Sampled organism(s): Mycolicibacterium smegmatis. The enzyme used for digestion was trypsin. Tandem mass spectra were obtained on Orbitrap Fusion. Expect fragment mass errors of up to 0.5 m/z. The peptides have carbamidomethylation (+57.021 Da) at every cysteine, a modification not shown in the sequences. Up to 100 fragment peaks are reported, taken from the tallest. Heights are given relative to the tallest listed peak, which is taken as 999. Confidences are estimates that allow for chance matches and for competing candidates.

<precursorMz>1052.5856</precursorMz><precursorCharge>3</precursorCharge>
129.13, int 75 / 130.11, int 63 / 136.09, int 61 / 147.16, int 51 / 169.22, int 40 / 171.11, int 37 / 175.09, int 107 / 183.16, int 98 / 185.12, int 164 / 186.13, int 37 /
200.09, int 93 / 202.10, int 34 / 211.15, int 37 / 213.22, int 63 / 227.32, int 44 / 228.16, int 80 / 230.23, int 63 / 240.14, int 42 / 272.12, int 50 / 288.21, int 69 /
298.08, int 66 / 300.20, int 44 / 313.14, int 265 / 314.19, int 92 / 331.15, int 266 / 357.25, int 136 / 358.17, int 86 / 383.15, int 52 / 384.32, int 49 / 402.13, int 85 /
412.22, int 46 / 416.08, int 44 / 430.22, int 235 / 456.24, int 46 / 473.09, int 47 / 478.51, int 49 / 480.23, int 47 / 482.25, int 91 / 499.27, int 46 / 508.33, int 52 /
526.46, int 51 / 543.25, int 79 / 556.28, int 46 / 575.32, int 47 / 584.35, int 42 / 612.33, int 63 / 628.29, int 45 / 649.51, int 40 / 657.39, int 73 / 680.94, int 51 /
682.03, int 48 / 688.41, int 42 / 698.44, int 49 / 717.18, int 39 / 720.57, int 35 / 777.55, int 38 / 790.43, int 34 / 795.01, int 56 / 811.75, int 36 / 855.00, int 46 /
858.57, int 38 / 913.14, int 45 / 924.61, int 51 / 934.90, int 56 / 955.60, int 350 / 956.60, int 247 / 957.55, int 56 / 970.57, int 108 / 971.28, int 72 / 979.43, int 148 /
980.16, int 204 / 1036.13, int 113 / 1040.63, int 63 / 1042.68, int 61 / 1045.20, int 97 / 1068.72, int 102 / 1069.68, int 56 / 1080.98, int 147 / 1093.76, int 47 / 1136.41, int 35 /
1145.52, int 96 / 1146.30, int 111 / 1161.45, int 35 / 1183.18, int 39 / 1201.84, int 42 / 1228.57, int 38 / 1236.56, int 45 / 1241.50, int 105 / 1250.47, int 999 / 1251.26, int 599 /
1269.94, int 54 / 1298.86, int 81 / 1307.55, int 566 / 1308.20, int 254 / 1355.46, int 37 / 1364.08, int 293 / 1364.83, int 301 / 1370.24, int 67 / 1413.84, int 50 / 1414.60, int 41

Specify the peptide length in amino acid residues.
Length: 29 residues.

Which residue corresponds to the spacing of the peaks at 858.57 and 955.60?
A difference of 97.03 is observed; it matches proline (P), residue mass 97.05.

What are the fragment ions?
1250.47 y23^2 | 1307.55 y24^2 | 955.60 y9 | 1364.08 y25^2 | 331.15 b3 | 313.14 b3-H2O | 956.60 y9 M+1 | 430.22 b4 | 185.12 b2-H2O | 1080.98 y20^2 | 357.25 y3-H2O | 970.57 y18-H2O^2 | 175.09 y1 | 1068.72 y10 | 1145.52 y21^2 | 402.13 a4 | 543.25 b5 | 657.39 b6 | 795.01 b14^2 | 1069.68 y10 M+1 | 575.32 y5 | 412.22 b4-H2O | 688.41 y6 | 1201.84 y22^2 | 858.57 y8

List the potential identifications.
TTQVLNPLESDRPHLATTLLPGLLEALSR, probability 0.99

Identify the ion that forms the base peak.
m/z 1250.47 is y23^2: the last 23 residues (PLESDRPHLATTLLPGLLEALSR), charge 2+.

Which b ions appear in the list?
b3, b4, b5, b6 and b14.

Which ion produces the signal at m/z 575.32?
Assignment for m/z 575.32: y5, i.e. the last 5 residues (EALSR), charge 1+.

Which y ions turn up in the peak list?
y1, y5, y6, y8, y9, y10, y20, y21, y22, y23, y24 and y25.